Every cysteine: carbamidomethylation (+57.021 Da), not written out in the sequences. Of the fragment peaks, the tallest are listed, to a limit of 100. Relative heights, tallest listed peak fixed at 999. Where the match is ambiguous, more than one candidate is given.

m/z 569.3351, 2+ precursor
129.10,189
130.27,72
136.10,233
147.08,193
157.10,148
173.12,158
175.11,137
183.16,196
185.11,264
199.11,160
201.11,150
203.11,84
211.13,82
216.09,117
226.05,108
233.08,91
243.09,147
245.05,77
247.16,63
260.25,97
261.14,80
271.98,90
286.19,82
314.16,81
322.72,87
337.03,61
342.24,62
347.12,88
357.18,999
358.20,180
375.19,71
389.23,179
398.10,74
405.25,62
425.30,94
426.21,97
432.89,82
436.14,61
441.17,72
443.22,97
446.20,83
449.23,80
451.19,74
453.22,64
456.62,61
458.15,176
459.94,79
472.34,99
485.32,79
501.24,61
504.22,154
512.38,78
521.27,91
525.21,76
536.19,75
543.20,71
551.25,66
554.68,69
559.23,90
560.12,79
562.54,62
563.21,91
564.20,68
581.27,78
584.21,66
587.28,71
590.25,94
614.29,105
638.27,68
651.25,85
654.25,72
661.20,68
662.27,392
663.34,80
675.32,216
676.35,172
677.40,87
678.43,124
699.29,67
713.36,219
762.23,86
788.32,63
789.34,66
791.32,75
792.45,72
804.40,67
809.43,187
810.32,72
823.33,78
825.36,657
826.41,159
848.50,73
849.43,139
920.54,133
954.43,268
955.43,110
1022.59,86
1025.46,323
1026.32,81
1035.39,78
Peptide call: ISQNQPIPLK
Match probability: 0.99
Molecular formula: C51H88N14O15
Calculated mass: 1136.6554 Da
Bonds covered: 6 of 9
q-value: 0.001
Organism: Trichodesmium erythraeum
Stretches of unproven order: I1-S2, Q5-I7
Matched peaks:
357.18 → y3
183.16 → b2-H2O
147.08 → y1
129.10 → y1-H2O
809.43 → y7
358.20 → y3 isotope
173.12 → a2
201.11 → b2
243.09 → y2-NH3
678.43 → y6-NH3
426.21 → b4-NH3
443.22 → b4
260.25 → y2
425.30 → b4-H2O
651.25 → b6-NH3
810.32 → y7 isotope
453.22 → y4-NH3
405.25 → y7++

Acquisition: Taxon: Trichodesmium erythraeum IMS101. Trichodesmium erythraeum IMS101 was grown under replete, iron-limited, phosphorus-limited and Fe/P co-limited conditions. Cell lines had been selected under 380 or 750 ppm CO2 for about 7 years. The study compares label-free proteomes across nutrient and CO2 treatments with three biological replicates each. Sample details: strain: IMS101. Proteins were digested with trypsin. MS used: Orbitrap Fusion. The fragment scans are low resolution (about ±0.5 m/z).